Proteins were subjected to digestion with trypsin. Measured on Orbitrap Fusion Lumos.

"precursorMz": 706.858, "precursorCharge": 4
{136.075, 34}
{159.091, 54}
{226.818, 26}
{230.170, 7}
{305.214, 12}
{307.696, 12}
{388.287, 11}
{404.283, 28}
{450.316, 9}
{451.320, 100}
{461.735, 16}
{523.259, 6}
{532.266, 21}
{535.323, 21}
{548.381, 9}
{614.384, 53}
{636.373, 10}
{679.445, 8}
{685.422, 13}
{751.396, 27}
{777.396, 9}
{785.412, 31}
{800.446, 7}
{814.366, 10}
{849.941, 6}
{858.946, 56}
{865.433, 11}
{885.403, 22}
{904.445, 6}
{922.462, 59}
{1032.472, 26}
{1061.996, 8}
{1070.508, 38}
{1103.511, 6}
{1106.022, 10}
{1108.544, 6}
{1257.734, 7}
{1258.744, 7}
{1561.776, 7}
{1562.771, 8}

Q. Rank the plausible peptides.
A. [TMTpro]-VMTDNGWFAARPSGTEDAYK[TMTpro] (99%)

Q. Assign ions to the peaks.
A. 136.075 [Imm-Y]; 159.091 [Imm-W]; 305.214 [intact tag]; 307.696 [y2 2+]; 404.283 [b1]; 451.320 [y1]; 535.323 [b2]; 614.384 [y2]; 636.373 [b3]; 685.422 [y3]; 751.396 [b4]; 777.396 [b11 2+]; 785.412 [y12 2+]; 800.446 [y4]; 849.941 [y13-H2O 2+]; 858.946 [y13 2+]; 865.433 [b5]; 904.445 [b6-H2O]; 922.462 [b6]; 1061.996 [b17-NH3 2+]; 1070.508 [b17 2+]; 1106.022 [b18 2+]; 1108.544 [b7]

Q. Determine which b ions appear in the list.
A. b1, b2, b3, b4, b5, b6, b7, b11, b17 and b18.

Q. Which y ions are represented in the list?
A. y1, y2, y3, y4, y12 and y13.